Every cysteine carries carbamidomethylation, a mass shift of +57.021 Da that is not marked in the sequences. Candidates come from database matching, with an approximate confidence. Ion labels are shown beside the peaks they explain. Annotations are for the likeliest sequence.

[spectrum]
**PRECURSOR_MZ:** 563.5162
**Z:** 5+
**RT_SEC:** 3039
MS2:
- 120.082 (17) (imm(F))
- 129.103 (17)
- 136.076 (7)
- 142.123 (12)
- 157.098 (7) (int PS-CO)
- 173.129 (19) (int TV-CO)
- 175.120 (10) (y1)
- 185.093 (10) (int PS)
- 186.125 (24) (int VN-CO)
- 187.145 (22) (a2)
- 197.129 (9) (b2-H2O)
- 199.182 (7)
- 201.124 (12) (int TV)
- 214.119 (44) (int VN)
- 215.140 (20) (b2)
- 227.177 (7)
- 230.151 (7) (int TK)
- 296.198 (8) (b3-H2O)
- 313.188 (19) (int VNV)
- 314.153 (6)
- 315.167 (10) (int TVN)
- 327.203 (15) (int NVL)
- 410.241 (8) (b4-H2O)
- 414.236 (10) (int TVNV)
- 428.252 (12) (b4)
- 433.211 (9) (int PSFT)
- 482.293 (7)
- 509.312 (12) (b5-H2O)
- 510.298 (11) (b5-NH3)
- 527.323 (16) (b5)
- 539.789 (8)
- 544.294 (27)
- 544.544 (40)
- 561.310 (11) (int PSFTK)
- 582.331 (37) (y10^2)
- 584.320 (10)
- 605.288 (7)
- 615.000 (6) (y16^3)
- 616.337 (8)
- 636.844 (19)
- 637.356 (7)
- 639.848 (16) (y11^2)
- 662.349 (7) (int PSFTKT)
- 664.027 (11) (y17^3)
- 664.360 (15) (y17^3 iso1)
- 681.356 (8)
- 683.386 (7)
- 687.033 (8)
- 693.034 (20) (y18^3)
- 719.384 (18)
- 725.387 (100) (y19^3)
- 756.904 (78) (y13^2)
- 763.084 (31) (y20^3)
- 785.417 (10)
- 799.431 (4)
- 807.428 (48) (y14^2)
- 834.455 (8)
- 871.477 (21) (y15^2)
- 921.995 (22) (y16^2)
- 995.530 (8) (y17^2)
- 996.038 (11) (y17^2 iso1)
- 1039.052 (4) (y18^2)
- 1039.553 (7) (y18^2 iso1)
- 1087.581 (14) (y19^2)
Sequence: LTVNVLPSFTKTPHDITIRTTTMAR - 99%
Modifications: none
Share of listed intensity explained: 76%
Cleavages seen: 13 of 24
Species: Homo sapiens

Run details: Species sampled: Homo sapiens. Digest: trypsin. The fragmentation method was HCD.